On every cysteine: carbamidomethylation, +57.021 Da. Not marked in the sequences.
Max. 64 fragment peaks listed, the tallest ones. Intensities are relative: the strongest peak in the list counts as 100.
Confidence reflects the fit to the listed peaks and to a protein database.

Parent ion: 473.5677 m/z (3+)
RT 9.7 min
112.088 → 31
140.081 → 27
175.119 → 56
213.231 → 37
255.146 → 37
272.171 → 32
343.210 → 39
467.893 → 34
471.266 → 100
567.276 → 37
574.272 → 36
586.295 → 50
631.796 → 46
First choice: EGRGYNRDGAAPR (prob. 0.90)
Formula: C57H91N23O20 | Mass error: +0.1 ppm | Share of listed intensity explained: 74% | Backbone bonds with an ion: 5 of 12 | Measured neutral mass: 1417.681 Da | Residues the ladder does not order: E1-R7, G9-A10
Assignments: 471.266 y5, 175.119 y1, 586.295 y6, 343.210 y3, 255.146 y2-NH3, 574.272 b11^2, 467.893 prec-NH3^3, 272.171 y2, 112.088 imm R-NH3

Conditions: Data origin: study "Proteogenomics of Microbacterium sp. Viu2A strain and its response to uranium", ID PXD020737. The sample was sourced from Microbacterium sp. Sample conditions: strain: Viu2A. The enzyme used for digestion was trypsin. Data acquired on Q Exactive HF.